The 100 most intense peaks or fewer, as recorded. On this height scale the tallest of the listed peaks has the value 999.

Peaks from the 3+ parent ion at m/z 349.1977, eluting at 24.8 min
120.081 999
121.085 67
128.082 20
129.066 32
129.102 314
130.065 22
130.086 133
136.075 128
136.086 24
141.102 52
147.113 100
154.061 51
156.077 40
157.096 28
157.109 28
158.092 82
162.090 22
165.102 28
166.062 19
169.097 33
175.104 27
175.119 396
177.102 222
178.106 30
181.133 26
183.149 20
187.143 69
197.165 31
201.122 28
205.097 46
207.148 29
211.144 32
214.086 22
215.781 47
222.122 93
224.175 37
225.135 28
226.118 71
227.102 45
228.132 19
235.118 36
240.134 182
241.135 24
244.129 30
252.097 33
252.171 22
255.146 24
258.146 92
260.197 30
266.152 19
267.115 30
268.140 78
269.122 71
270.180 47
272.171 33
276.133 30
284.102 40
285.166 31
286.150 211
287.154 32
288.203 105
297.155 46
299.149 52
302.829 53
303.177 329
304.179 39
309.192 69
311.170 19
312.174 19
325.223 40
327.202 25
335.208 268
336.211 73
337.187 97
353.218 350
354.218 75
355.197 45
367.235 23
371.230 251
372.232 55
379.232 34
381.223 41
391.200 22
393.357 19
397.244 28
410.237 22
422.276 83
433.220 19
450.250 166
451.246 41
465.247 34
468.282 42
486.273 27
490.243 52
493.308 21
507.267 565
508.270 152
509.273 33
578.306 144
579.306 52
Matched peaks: y1 +R at 175.119, y2 +Q at 303.177, y3 +F at 450.250, y4 +G at 507.267, y5 +A at 578.306, b2 +EK at 258.146, b3 +L at 371.230, b4 +P at 468.282, y1-18 at 157.109, y1-17 at 158.092, y2-18 at 285.166, y2-17 at 286.150, y3-17 at 433.220, y4-17 at 490.243, b2-18 at 240.134, b3-18 at 353.218, int(AG) at 129.066, int(PA-28) at 141.102, int(PA) at 169.097, int(GF-28) at 177.102, int(LP-28) at 183.149, int(GF) at 205.097, int(LP) at 211.144, int(PAG) at 226.118, int(FQ) at 276.133, imm F at 120.081, imm F iso1 at 121.085, int(GF-28) iso1 at 178.106, y2-17 iso1 at 287.154, y2 iso1 at 304.179, b3-18 iso1 at 354.218, b3 iso1 at 372.232, y4 iso1 at 508.270, y4 iso2 at 509.273, y5 iso1 at 579.306
Likeliest peptide: EKLPAGFQR
Confidence in the match: almost certain
Mods: none
Precursor mass error: -0.3 ppm
Bond coverage: 7 of 8
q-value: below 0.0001
From protein: Acetyl-coenzyme A carboxylase carboxyl transferase subunit beta (accD, B4EZF5)
Protein positions: 241-249
Order not shown by the fragments: E1-K2

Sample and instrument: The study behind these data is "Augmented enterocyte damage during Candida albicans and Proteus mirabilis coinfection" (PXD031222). Species in the dataset: Candida albicans and Proteus mirabilis HI4320. Experimental condition: strain: HI4320; medium: KBM cell culture medium; treatment: none (unconditioned medium); time: 5 h. Enzyme: trypsin. Instrument: Q Exactive HF.